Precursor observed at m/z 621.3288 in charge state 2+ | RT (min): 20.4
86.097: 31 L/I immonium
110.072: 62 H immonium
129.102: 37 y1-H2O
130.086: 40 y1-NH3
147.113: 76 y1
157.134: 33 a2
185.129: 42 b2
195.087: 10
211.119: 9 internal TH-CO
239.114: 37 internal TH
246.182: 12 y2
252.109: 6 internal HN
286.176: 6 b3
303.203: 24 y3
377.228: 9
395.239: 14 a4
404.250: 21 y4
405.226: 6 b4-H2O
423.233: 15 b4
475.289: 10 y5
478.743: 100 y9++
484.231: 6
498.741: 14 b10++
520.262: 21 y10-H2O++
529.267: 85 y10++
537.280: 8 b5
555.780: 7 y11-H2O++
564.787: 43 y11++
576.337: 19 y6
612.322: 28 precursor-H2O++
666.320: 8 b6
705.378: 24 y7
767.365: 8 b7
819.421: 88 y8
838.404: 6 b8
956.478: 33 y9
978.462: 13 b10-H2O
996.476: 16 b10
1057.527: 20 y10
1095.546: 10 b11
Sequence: LATHNETATGVK (prob. 99%)
Mods: none
Precursor mass error: +1.5 ppm
Explained intensity: 98%
Protein match: L-aspartate--glyoxylate aminotransferase (bhcA, A1B8Z3)
Precursor neutral mass: 1240.643 Da

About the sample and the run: Sample species: Paracoccus denitrificans SD1. Enzymatic digestion was performed using trypsin. MS2 spectra: HCD, acquired on Orbitrap Exploris 480.